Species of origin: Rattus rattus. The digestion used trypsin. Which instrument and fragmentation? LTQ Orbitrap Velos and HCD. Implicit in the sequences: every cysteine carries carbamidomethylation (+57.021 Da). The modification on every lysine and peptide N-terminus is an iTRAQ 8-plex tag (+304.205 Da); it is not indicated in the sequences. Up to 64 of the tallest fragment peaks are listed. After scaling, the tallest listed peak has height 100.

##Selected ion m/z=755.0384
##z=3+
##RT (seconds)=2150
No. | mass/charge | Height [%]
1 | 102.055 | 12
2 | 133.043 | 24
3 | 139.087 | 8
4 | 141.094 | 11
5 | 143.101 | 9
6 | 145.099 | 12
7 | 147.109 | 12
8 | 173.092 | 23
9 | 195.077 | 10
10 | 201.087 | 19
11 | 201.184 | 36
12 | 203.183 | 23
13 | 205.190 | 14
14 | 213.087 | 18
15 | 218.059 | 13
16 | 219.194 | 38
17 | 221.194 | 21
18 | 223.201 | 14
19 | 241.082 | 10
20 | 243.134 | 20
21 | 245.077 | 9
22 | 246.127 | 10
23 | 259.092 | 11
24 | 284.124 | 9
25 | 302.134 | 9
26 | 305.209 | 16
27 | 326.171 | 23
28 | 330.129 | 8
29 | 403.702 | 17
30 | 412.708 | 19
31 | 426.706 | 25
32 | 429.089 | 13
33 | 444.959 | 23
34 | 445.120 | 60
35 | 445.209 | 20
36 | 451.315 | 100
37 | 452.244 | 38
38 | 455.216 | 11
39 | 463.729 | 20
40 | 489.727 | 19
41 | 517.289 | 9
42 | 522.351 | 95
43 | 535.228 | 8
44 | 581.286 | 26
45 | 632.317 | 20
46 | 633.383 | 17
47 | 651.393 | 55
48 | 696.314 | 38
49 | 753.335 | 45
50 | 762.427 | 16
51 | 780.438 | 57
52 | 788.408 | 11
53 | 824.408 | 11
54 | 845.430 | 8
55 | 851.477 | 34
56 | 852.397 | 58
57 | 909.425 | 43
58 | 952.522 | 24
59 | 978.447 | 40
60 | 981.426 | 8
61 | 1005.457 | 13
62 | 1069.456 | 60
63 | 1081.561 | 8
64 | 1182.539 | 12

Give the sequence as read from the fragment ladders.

The precursor's neutral mass is 2262.093 Da, given m/z 755.0384 and charge 3+.

The y series goes from the C-terminus, and its starting value is water plus a proton (19.018):
y1 451.315: +432.297 = K(+304.21)
y2 522.351: +71.036 = A
y3 651.393: +129.042 = E
y4 780.438: +129.045 = E
y5 851.477: +71.039 = A
y6 952.522: +101.045 = T
y7 1081.561: +129.039 = E
From the last y ion up to MH+: 1181.54 = an unresolved gap

With a proton (1.007) as the starting point, the b ladder from the N-terminus reads:
b1 452.244: +451.237 = M(+15.99) with the terminal +304.21
b2 581.286: +129.042 = E
b3 696.314: +115.028 = D
b4 753.335: +57.021 = G
b5 852.397: +99.062 = V
b6 909.425: +57.028 = G
b7 1069.456: +160.031 = C(+57.02)
b8 1182.539: +113.083 = L/I

M[+15.9949]EDGVGCLETAEEAK, calculated mass 2262.097 Da, is the peptide that was matched. Caveat: nothing in these steps tells L from I.

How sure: confident, 99%
Marked peaks:
| m/z | ion |
|---|---|
| 451.315 | y1 |
| 522.351 | y2 |
| 651.393 | y3 |
| 780.438 | y4 |
| 851.477 | y5 |
| 952.522 | y6 |
| 1081.561 | y7 |
| 452.244 | b1 |
| 581.286 | b2 |
| 696.314 | b3 |
| 753.335 | b4 |
| 852.397 | b5 |
| 909.425 | b6 |
| 1069.456 | b7 |
| 1182.539 | b8 |
| 633.383 | y3-H2O |
| 762.427 | y4-H2O |
| 517.289 | b2-CH4SO |
| 632.317 | b3-CH4SO |
| 788.408 | b5-CH4SO |
| 845.430 | b6-CH4SO |
| 1005.457 | b7-CH4SO |
| 824.408 | a5 |
| 145.099 | internal TA-CO |
| 173.092 | internal TA |
| 201.087 | internal AE |
| 218.059 | internal GC |
| 241.082 | internal EE-H2O |
| 243.134 | internal LE |
| 245.077 | internal ED |
| 259.092 | internal EE |
| 284.124 | internal ETA-H2O |
| 302.134 | internal ETA |
| 330.129 | internal AEE |
| 102.055 | Imm-E |
| 133.043 | Imm-C(cam) |
| 305.209 | tag ion |